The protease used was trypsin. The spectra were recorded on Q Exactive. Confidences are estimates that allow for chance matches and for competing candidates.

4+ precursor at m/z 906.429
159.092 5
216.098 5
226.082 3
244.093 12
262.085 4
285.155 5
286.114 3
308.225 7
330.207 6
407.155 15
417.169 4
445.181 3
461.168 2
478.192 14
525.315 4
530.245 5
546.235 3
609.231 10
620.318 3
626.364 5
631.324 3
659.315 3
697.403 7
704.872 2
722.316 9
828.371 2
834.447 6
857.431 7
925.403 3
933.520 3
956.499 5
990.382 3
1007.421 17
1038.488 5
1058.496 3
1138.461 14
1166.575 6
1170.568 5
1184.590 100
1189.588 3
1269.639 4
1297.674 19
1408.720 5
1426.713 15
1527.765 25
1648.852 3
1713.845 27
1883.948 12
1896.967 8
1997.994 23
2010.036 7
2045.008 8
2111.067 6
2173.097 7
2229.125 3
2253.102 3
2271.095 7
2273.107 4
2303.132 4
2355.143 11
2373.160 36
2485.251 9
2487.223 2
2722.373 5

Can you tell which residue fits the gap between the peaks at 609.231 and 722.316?
The peaks are 113.085 apart, matching leucine or isoleucine (L/I) with residue mass 113.084.

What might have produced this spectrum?
  NEYAMIGNNMITC[Carbamidomethyl]INGIWTELPMC[Carbamidomethyl]VATHQLK, 0.99

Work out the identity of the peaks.
525.315 = y4, 626.364 = y5, 697.403 = y6, 956.499 = y8, 1184.590 = y10, 1297.674 = y11, 1426.713 = y12, 1527.765 = y13, 1713.845 = y14, 857.431 = y14++, 1883.948 = y16, 1997.994 = y17, 2111.067 = y18, 2271.095 = y19, 2485.251 = y21, 244.093 = b2, 407.155 = b3, 478.192 = b4, 609.231 = b5, 722.316 = b6, 1007.421 = b9, 1138.461 = b10, 1166.575 = y10-H2O, 1408.720 = y12-H2O, 2253.102 = y19-H2O, 2355.143 = y20-NH3, 226.082 = b2-H2O, 461.168 = b4-NH3, 216.098 = a2, 262.085 = internal TC[Carbamidomethyl], 285.155 = internal IGN, 286.114 = internal GNN, 159.092 = imm W

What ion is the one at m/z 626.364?
The peak at m/z 626.364 comes from y5, that is, the last 5 residues (THQLK), charge 1+.

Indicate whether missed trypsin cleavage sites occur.
No missed cleavages.